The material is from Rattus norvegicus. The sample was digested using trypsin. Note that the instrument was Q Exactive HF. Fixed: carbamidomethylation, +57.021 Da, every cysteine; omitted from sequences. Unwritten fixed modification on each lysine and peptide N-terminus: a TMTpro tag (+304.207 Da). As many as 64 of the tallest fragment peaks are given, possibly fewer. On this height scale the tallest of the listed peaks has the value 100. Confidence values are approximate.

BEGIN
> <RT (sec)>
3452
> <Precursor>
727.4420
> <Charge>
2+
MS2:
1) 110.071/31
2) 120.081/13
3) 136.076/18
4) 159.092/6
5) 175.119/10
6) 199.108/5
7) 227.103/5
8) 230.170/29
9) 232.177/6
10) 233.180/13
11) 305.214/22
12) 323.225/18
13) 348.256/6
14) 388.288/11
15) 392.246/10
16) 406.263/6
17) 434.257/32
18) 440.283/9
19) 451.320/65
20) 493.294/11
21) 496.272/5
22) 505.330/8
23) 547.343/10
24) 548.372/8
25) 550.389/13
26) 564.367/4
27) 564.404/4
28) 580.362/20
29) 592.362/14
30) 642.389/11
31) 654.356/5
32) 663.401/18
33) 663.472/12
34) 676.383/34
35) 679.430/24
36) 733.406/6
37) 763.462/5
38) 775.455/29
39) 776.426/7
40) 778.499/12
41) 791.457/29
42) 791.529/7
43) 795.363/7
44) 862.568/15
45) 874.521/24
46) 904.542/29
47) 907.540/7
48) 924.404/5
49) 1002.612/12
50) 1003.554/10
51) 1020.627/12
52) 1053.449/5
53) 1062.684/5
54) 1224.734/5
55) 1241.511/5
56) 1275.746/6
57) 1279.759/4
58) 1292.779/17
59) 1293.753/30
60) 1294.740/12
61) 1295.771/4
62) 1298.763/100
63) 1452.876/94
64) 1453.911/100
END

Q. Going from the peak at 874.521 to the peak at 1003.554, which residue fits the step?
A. Taking the difference yields 129.033, in agreement with glutamate (E), residue mass 129.043.

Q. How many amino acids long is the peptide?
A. Length: 7 residues.

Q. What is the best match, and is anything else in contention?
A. ELEVVEK (very strong, 99%)

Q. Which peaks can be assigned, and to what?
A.
451.320 → y1
580.362 → y2
679.430 → y3
778.499 → y4
907.540 → y5
1020.627 → y6
434.257 → b1
547.343 → b2
676.383 → b3
775.455 → b4
874.521 → b5
1003.554 → b6
1002.612 → y6-H2O
406.263 → a1
305.214 → intact tag